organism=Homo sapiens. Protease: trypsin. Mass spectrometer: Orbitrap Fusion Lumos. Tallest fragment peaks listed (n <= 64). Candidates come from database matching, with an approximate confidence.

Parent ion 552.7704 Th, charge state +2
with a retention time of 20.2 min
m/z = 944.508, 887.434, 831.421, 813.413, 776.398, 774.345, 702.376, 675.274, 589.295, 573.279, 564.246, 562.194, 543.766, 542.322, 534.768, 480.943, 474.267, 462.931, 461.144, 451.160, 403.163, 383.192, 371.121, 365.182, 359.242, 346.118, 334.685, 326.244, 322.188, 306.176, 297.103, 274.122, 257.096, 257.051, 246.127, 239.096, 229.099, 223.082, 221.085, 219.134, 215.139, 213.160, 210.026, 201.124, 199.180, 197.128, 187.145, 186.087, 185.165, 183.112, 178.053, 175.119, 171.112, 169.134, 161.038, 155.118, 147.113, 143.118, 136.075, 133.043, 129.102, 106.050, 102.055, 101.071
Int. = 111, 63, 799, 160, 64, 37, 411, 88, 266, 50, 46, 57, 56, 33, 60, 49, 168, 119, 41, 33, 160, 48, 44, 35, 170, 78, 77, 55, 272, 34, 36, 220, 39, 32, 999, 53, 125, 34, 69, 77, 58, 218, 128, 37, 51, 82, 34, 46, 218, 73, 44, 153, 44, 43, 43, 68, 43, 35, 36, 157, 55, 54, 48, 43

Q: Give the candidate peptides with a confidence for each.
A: C(+57.02)LELDDAIR
Estimated confidence: confident, 99%

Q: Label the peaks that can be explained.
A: imm. E 102.06, a1 133.04, y1 175.12, a2 246.13, b2 274.12, y3 359.24, b3 403.16, y4 474.27, precursor-H2O++ 543.77, y5 589.30, y6 702.38, y7-H2O 813.41, y7 831.42, y8 944.51

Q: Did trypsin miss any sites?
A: The peptide contains none.

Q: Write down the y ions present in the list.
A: y1, y3, y4, y5, y6, y7 and y8.

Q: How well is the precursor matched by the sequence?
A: That is an error of -1.7 ppm, since the calculated m/z is 552.7713.

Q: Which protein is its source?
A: Ciliary microtubule inner protein 1 (CIMIP1, Q9H1P6), residues 111 to 119.